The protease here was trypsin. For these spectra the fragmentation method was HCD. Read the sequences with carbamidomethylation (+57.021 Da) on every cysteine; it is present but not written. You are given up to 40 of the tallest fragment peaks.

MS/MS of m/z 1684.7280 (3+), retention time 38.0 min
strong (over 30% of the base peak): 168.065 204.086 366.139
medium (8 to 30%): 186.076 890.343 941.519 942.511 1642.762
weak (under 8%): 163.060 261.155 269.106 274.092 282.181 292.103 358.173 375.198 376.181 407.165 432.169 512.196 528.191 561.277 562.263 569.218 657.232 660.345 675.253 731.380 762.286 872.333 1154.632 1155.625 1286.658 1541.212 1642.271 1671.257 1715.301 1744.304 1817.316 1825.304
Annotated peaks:
mz,ion
168.07,HexNAc-2H2O
186.08,HexNAc-H2O
204.09,HexNAc
261.16,y3
269.11,b2
282.18,internal PIA
358.17,y4-NH3
366.14,HexHexNAc
375.20,y4
432.17,b3
512.20,HexHexNAcFuc
528.19,Hex2HexNAc
561.28,y5
660.35,y6
675.25,b5
731.38,y7
762.29,b6
872.33,b7-H2O
890.34,b7
941.52,y9
1154.63,y11
1642.27,Y1++
1642.76,Y1++ isotope
1715.30,Y1+Fuc++
Call: MHYDQSQPPYYNVTAMNVPIAVWNGGK carrying about 1972 Da of N-glycan of unsettled composition
Probability: 0.90
Precursor neutral mass: 5051.162 Da